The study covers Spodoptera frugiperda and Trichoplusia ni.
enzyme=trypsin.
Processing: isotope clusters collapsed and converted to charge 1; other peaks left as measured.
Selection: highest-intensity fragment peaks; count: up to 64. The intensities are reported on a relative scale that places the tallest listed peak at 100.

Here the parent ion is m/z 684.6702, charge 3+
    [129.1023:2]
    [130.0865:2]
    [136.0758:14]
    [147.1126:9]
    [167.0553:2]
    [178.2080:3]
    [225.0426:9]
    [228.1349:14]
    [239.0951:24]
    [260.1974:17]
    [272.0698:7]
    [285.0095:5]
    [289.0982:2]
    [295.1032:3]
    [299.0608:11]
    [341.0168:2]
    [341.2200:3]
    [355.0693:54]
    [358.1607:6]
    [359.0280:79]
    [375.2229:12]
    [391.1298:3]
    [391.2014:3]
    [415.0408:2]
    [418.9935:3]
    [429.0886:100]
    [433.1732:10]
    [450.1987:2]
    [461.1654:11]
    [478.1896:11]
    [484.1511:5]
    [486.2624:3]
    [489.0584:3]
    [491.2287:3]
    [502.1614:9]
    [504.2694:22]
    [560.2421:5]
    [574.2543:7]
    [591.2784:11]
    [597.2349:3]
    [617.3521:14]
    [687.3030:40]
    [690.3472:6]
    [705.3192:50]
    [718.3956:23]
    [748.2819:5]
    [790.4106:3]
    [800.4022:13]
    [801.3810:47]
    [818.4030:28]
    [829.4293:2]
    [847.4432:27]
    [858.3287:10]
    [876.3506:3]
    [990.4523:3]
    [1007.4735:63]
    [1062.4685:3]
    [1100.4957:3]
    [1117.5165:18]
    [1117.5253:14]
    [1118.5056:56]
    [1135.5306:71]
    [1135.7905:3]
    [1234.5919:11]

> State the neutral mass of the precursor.
2050.989 Da, which is the difference m/z − 1.00728 multiplied by 3.

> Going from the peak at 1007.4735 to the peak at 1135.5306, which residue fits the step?
It works out to 128.0571, which fits glutamine (Q) (residue mass 128.0586).

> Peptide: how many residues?
Residue count: 17.

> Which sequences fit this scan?
1. QADYLNLVQC(cam)ETLEDLK	99%

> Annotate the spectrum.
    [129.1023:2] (y1-H2O)
    [130.0865:2] (y1-NH3)
    [136.0758:14] (immonium Y)
    [147.1126:9] (y1)
    [167.0553:2] (?)
    [178.2080:3] (?)
    [225.0426:9] (?)
    [228.1349:14] (internal LN)
    [239.0951:24] (?)
    [260.1974:17] (y2)
    [272.0698:7] (?)
    [285.0095:5] (?)
    [289.0982:2] (internal QC(cam))
    [295.1032:3] (?)
    [299.0608:11] (?)
    [341.0168:2] (?)
    [341.2200:3] (internal LNL)
    [355.0693:54] (?)
    [358.1607:6] (internal LED)
    [359.0280:79] (?)
    [375.2229:12] (y3)
    [391.1298:3] (internal C(cam)ET)
    [391.2014:3] (?)
    [415.0408:2] (?)
    [418.9935:3] (?)
    [429.0886:100] (?)
    [433.1732:10] (?)
    [450.1987:2] (a4)
    [461.1654:11] (b4-NH3)
    [478.1896:11] (b4)
    [484.1511:5] (?)
    [486.2624:3] (y4-H2O)
    [489.0584:3] (?)
    [491.2287:3] (?)
    [502.1614:9] (?)
    [504.2694:22] (y4)
    [560.2421:5] (?)
    [574.2543:7] (b5-NH3)
    [591.2784:11] (b5)
    [597.2349:3] (?)
    [617.3521:14] (y5)
    [687.3030:40] (b6-H2O)
    [690.3472:6] (?)
    [705.3192:50] (b6)
    [718.3956:23] (y6)
    [748.2819:5] (?)
    [790.4106:3] (a7)
    [800.4022:13] (b7-H2O)
    [801.3810:47] (b7-NH3)
    [818.4030:28] (b7)
    [829.4293:2] (y7-H2O)
    [847.4432:27] (y7)
    [858.3287:10] (?)
    [876.3506:3] (?)
    [990.4523:3] (y8-NH3)
    [1007.4735:63] (y8)
    [1062.4685:3] (?)
    [1100.4957:3] (?)
    [1117.5165:18] (y9-H2O)
    [1117.5253:14] (?)
    [1118.5056:56] (y9-NH3)
    [1135.5306:71] (y9)
    [1135.7905:3] (?)
    [1234.5919:11] (y10)